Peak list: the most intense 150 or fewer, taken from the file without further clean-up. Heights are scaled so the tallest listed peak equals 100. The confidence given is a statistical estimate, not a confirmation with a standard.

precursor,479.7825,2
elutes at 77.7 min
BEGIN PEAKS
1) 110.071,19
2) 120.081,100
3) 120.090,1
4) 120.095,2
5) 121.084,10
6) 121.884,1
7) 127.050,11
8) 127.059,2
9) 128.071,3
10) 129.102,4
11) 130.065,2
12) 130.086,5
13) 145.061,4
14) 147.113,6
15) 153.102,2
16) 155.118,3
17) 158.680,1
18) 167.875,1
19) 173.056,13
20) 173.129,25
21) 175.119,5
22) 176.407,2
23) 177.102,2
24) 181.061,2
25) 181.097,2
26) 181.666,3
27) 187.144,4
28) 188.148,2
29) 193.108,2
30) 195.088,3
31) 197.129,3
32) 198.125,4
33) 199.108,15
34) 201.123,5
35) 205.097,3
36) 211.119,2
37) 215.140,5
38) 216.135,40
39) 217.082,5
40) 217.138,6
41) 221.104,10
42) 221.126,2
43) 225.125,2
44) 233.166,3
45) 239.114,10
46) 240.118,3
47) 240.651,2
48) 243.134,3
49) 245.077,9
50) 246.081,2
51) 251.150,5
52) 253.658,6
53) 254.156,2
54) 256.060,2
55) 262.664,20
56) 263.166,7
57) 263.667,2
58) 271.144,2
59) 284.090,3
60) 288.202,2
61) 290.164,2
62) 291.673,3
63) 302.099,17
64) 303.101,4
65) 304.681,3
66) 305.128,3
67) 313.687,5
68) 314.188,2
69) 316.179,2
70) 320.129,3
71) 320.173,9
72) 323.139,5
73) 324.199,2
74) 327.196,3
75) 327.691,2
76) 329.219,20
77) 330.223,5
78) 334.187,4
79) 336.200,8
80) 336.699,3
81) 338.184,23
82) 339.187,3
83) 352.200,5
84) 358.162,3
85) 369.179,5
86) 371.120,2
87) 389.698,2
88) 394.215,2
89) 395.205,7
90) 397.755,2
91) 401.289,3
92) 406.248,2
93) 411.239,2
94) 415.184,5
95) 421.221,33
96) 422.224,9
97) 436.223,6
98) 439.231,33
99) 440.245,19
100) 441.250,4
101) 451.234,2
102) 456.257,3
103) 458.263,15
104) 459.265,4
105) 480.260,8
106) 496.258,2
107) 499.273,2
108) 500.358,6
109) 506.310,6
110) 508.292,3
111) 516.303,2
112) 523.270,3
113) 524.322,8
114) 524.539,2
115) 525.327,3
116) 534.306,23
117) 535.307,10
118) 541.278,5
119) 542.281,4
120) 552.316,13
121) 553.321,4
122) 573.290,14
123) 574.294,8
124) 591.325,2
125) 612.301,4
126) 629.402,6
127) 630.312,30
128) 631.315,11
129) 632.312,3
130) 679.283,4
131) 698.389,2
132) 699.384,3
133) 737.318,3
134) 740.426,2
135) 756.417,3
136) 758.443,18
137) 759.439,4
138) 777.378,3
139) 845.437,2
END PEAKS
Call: SLEEVLIR
How sure: 90%
PTMs: none | Monoisotopic mass: 957.5495 Da | Precursor error: +1.0 ppm | Intensity explained: 8% | Cleavages seen: 6 of 7 | Protein match: ATP-dependent DNA helicase UvrD1 (uvrD1, P9WMQ1) | Location: 388-395 | Species: Mycobacterium tuberculosis | Observed mass: 957.550 Da
Interpreted peaks: 173.129 is a2 | 758.443 is y6 | 500.358 is y4 | 629.402 is y5 | 201.123 is b2 | 175.119 is y1 | 759.439 is y6 iso1 | 401.289 is y3 | 740.426 is y6-18 | 288.202 is y2

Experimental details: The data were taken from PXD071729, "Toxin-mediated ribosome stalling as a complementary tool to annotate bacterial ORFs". Sample species: Mycobacterium tuberculosis H37Rv. For digestion, trypsin was used. Instrument used: Orbitrap Eclipse.